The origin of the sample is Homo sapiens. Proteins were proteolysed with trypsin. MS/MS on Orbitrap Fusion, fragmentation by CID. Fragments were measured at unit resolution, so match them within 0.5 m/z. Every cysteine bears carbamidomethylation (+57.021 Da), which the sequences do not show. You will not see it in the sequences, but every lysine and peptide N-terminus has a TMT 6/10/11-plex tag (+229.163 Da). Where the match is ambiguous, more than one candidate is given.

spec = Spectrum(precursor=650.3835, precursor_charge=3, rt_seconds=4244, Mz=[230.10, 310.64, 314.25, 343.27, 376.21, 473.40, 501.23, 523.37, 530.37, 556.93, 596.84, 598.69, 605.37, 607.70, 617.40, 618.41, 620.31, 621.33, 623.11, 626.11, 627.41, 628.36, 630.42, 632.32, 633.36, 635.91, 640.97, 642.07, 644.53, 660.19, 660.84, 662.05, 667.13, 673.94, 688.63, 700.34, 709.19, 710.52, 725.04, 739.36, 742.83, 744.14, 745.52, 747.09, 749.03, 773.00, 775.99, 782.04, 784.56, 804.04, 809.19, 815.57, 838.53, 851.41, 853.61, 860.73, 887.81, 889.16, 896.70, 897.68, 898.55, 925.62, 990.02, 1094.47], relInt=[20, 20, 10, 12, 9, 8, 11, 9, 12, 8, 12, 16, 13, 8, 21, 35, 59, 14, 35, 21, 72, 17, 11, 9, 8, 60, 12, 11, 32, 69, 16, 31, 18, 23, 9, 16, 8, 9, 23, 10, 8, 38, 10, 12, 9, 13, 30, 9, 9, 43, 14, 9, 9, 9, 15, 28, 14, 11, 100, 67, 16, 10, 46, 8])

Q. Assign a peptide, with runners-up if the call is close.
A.
1. IGTPTRPCPLPPGK: firm

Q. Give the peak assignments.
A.
376.21 y1+
530.37 y3+
627.41 y4+
314.25 y4++
1094.47 y8+
626.11 y9++
725.04 y11++
804.04 y13++
343.27 b1+
501.23 b3+
556.93 b8++
605.37 b9++
662.05 b10++
710.52 b11++
838.53 b6-NH3+
473.40 a3+
644.53 precursor-H2O+++
628.36 y4+ isotope

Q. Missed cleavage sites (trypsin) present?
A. There are none.

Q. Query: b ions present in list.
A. b1, b3, b8, b9, b10 and b11.

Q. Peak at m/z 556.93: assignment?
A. m/z 556.93 is identified as b8++, representing the first 8 residues (IGTPTRPC), charge 2+.

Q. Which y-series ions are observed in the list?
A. y1, y3, y4, y8, y9, y11 and y13.